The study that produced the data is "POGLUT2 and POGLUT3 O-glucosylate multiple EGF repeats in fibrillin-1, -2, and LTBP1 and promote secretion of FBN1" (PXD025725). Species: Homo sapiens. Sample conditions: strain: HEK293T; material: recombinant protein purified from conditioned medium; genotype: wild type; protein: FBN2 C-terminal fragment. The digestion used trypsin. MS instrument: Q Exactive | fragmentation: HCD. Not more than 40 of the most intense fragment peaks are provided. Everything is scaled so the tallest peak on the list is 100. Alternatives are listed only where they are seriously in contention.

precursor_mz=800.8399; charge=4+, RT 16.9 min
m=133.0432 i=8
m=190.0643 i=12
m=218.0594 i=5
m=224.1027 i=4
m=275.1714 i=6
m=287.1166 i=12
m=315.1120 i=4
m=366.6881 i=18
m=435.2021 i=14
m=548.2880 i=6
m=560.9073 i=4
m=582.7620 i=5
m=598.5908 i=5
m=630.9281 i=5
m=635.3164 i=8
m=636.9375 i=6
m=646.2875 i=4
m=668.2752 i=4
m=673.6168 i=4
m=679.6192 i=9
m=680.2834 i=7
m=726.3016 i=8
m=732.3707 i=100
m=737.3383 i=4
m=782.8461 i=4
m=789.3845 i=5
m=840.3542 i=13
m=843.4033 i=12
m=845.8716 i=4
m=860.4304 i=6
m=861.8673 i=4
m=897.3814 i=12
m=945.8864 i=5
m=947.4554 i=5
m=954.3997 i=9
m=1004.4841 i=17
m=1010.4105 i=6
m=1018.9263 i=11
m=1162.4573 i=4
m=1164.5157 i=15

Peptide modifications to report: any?
Yes, record carbamidomethylation on the N-terminus, carbamidomethylation on C1, carbamidomethylation on C12, carbamidomethylation on C18 and carbamidomethylation on C25.

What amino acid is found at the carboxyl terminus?
K (lysine).

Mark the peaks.
275.1714 is y3 +GAK; 435.2021 is y4 +C[Carbamidomethyl]; 548.2880 is y5 +L; 635.3164 is y6 +S; 732.3707 is y7 +P; 366.6881 is y7^2; 860.4304 is y8 +Q; 947.4554 is y9 +S; 1004.4841 is y10 +G; 1164.5157 is y11 +C[Carbamidomethyl]; 582.7620 is y11^2; 218.0594 is b1 +[Carbamidomethyl]-C[Carbamidomethyl]; 315.1120 is b2 +P; 646.2875 is b11^2; 726.3016 is b12^2 +C[Carbamidomethyl]; 782.8461 is b13^2 +I; 840.3542 is b14^2 +D; 897.3814 is b15^2 +N; 598.5908 is b15^3; 954.3997 is b16^2 +N; 1018.9263 is b17^2 +E; 679.6192 is b17^3; 843.4033 is y8-NH3; 945.8864 is b16-NH3^2; 1010.4105 is b17-NH3^2; 1162.4573 is b20-NH3^2; 190.0643 is a1; 287.1166 is a2; 133.0432 is imm. C(cam)

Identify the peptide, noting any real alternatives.
[Carbamidomethyl]-C[Carbamidomethyl]PPGFTQHHTAC[Carbamidomethyl]IDNNEC[Carbamidomethyl]GSQPSLC[Carbamidomethyl]GAK
Posterior probability: 0.90

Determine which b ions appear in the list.
b1, b2, b11, b12, b13, b14, b15, b16 and b17.

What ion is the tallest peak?
Peak at m/z 732.3707, assigned y7: the last 7 residues (PSLCGAK), charge 1+.

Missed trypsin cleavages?
No, none.

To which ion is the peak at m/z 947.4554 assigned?
m/z 947.4554 = y9; the last 9 residues (SQPSLCGAK), charge 1+.